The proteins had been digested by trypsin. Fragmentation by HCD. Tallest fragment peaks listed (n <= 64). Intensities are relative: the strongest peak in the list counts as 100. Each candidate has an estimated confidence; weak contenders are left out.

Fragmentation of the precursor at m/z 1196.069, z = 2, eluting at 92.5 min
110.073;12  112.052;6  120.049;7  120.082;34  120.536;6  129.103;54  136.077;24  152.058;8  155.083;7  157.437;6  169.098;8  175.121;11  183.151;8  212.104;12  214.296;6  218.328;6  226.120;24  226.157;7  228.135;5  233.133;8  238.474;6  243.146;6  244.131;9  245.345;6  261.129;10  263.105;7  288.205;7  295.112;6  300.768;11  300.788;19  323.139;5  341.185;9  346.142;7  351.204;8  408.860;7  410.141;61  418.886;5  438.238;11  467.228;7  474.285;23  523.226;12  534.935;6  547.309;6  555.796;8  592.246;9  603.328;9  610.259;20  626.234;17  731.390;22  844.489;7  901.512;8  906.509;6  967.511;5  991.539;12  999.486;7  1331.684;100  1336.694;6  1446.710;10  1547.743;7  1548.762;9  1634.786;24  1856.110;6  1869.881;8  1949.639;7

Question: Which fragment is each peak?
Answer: y1 +R at 175.121, y2 +L at 288.205, y3 +W at 474.285, y4 +E at 603.328, y5 +Q at 731.390, y7 +FI at 991.539, y10 +PQD at 1331.684, y11 +D at 1446.710, y13 +ST at 1634.786, b2 +DF at 263.105, b3 +M(ox) at 410.141, b4 +L at 523.226, b5 +S at 610.259, b3-CH4SO at 346.142, b5-H2O at 592.246, internal PQ at 226.120, internal M(ox)L-CO at 233.133, internal M(ox)L at 261.129, internal FM(ox) at 295.112, F immonium at 120.082

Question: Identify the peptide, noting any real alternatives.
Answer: DFM(ox)LSFSTDPQDFIQEWLR
Confidence: strong

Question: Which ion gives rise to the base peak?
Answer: The peak at m/z 1331.684 is assigned to y10, which represents the last 10 residues (PQDFIQEWLR), charge 1+.

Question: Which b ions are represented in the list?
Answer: b2, b3, b4 and b5.